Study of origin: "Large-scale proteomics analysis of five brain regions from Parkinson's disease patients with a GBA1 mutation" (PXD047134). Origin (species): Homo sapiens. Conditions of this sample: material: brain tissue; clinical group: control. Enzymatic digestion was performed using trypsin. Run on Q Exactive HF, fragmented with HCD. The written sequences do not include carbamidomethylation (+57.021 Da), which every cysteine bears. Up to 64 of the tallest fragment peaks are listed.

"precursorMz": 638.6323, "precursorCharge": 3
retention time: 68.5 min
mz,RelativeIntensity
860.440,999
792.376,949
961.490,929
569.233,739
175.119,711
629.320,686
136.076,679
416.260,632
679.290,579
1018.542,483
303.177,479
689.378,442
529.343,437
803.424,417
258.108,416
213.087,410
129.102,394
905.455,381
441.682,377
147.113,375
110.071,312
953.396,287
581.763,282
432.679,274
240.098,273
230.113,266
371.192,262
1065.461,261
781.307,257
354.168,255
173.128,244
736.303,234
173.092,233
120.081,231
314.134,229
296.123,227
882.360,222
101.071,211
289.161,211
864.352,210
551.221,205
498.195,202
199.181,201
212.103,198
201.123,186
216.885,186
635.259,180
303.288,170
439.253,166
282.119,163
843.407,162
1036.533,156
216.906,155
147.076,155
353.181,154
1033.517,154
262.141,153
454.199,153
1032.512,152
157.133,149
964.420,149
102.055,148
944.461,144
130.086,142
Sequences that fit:
* GSHTDAPDTATGNCLLQR, probability 0.99
PTMs: only the fixed ones
Formula: C76H124N26O30S
Bonds covered: 13 of 17
Precursor neutral mass: 1912.875 Da
Order not shown by the fragments: G1-H3, T4-D5, P7-D8
Matched peaks:
175.119 y1
303.177 y2
416.260 y3
529.343 y4
689.378 y5
803.424 y6
860.440 y7
961.490 y8
1032.512 y9
282.119 b3
498.195 b5
569.233 b6
781.307 b8
882.360 b9
441.682 b9^2
953.396 b10
843.407 y7-NH3
944.461 y8-NH3
551.221 b6-H2O
864.352 b9-H2O
432.679 b9-H2O^2
173.092 int. TA
212.103 int. ATG-H2O
213.087 int. PD
230.113 int. ATG
296.123 int. PDT-H2O
314.134 int. PDT
101.071 Q immonium
110.071 H immonium
1033.517 y9 13C
Likely co-fragmented peptide: QELILSNSEDK, charge 2, m/z 638.33; its peaks: y1 147.113, b2 258.108, y2 262.141, b3 371.192, y6 679.290, y7 792.376, y8 905.455, y9 1018.542